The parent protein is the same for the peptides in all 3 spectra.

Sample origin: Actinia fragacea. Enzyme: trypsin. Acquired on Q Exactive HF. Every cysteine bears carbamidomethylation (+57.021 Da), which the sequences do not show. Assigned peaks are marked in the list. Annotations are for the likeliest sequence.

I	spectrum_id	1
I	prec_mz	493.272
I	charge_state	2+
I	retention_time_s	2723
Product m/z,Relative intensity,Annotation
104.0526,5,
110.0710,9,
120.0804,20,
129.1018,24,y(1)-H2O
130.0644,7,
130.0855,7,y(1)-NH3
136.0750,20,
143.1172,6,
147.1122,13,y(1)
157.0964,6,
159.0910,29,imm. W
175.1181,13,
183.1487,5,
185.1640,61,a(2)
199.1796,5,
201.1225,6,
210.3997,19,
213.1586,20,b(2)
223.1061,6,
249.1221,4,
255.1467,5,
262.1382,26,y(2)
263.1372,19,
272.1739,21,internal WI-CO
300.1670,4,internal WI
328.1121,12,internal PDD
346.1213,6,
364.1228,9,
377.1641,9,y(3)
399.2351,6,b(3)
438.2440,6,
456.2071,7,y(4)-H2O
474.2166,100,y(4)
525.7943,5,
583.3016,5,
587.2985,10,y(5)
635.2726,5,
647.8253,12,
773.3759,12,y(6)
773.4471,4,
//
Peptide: LVWIPDDK
Match confidence: 99%

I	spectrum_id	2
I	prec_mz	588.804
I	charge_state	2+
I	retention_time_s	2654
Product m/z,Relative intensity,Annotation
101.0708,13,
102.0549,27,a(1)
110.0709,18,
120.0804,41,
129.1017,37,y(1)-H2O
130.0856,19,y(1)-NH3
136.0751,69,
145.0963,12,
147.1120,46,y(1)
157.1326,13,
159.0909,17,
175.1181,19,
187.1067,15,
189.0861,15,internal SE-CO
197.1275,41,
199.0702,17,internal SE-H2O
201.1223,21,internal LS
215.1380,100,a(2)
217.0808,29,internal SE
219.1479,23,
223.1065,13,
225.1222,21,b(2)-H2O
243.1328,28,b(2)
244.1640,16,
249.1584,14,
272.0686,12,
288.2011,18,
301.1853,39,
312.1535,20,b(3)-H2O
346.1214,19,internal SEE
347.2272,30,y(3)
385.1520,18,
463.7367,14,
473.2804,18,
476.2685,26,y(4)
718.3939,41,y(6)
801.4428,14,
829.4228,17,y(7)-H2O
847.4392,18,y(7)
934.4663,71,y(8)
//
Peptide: ELSEELESLK
Match confidence: 99%

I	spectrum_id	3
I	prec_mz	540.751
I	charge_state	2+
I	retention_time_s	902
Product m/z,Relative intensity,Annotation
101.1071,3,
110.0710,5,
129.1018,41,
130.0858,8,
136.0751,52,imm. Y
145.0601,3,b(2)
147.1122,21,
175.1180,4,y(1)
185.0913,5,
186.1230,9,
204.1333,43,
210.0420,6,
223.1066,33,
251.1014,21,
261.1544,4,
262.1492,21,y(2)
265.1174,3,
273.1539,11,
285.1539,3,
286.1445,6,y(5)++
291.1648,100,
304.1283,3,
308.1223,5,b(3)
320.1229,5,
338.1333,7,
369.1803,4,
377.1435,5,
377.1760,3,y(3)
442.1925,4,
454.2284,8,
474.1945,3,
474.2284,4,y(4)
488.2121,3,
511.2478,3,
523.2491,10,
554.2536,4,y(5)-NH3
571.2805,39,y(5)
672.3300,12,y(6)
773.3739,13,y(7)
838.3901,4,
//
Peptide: SGYTTPPDSR
Match confidence: 99%

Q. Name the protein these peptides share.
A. Myosin-10-like (LOC116307794, A0A6P8J216, Actinia tenebrosa).